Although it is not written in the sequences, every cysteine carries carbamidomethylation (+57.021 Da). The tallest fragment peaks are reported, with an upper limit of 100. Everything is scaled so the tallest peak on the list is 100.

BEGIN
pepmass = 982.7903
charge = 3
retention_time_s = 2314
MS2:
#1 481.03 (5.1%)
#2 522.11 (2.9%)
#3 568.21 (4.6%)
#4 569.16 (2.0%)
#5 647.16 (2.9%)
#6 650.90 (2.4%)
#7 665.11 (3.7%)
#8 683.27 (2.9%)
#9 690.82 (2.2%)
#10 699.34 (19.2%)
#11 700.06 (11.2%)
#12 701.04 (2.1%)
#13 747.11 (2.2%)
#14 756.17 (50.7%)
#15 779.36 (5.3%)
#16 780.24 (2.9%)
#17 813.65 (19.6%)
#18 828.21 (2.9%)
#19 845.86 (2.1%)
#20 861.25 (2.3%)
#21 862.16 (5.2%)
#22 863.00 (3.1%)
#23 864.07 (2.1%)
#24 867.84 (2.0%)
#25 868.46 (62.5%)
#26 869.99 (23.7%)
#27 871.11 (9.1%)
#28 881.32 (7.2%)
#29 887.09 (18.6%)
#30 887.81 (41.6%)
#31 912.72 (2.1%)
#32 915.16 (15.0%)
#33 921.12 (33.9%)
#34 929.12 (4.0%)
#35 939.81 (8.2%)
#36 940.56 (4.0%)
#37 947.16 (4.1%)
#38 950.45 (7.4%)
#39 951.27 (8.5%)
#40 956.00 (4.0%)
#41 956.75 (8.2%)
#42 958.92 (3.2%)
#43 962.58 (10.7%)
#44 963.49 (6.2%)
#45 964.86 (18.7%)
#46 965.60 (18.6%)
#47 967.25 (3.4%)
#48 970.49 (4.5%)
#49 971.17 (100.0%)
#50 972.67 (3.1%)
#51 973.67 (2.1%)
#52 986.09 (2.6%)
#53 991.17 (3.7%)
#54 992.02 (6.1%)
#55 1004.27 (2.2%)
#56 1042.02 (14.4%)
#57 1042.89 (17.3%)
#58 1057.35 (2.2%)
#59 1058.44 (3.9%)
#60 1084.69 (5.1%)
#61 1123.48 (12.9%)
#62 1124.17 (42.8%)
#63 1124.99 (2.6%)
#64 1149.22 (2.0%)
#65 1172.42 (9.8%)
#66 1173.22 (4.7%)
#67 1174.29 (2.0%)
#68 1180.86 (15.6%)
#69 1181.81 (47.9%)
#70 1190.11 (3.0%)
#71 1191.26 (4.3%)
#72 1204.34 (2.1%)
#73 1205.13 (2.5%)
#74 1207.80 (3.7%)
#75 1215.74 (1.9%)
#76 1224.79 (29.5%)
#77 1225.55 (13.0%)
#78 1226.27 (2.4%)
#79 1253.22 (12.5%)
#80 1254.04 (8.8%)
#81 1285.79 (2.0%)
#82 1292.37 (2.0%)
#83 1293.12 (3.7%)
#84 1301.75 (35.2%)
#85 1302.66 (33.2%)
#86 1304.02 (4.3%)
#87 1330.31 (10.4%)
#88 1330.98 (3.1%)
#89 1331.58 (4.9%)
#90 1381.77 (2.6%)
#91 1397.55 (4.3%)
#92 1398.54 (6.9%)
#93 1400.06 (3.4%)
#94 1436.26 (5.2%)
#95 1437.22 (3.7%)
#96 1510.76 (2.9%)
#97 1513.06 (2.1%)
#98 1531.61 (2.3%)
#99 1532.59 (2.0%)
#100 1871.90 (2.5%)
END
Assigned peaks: {"y6": 779.36, "y8 +YD": 1057.35, "y9 +D": 1172.42, "y11 +PK": 1397.55, "y11++": 699.34, "y12 +L": 1510.76, "y12++": 756.17, "y13++ +D": 813.65, "y14++ +I": 869.99, "y17++ +TGW": 1042.02, "y18++ +Y": 1123.48, "y19++ +D": 1180.86, "y20++ +S": 1224.79, "y21++ +G": 1253.22, "y22++ +P": 1301.75, "y22+++": 868.46, "y23++ +G": 1330.31, "y23+++": 887.09, "y24+++ +T": 921.12, "y25+++ +G": 939.81, "b10": 965.60, "b17++": 887.81, "b20++ +DYD": 1084.69, "b7-H2O": 568.21, "b8-H2O": 683.27, "y24-H2O+++ or y24-NH3+++": 915.16, "b7-H2O 13C": 569.16, "y6 13C": 780.24}
Peptide matches:
1. EGTGPGSDYTGWIDLPKDYDKEEFAR (confidence 99%)
Formula: C131H188N32O46 | Precursor error: +4.6 ppm | Intensity explained: 48% | Backbone bonds with an ion: 17 of 25 | Taxon: Trichococcus patagoniensis

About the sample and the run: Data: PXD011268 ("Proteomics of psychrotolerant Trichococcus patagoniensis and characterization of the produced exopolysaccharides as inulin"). Sample species: Trichococcus patagoniensis. Sample conditions: strain: DSM 18806T; material: cells; treatment: growth at 0 °C; extract: French press lysate, in-gel tryptic digest; fraction: gel slice b. The protease used was trypsin. Instrument: LTQ Orbitrap, CID. Fragment masses are of low resolution, good to about 0.5 m/z.